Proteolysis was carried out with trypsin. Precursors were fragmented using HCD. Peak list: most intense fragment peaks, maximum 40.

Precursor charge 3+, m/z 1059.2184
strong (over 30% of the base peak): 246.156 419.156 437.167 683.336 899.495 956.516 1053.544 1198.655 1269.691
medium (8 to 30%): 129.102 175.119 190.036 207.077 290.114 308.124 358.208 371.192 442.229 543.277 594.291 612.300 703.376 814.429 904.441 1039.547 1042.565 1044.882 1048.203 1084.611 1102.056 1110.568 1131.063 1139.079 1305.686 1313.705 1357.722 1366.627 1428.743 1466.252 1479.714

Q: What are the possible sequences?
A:
#1 [Carbamyl]-YTELPYGREDVLKEAVANKGPVSVGVDAR	high, 99%

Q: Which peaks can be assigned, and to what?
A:
y1 175.119
b1 207.077
y2 246.156
b2-H2O 290.114
b2 308.124
int. EAVA 371.192
b3-H2O 419.156
b3 437.167
y7 703.376
y9 899.495
b15(2+) 904.441
y10 956.516
prec-NH3(3+) 1053.544
y11 1084.611
b19-NH3(2+) 1102.056
b19(2+) 1110.568
b20(2+) 1139.079
y12 1198.655
y13 1269.691
y25(2+) 1313.705
b11 1366.627
b12 1479.714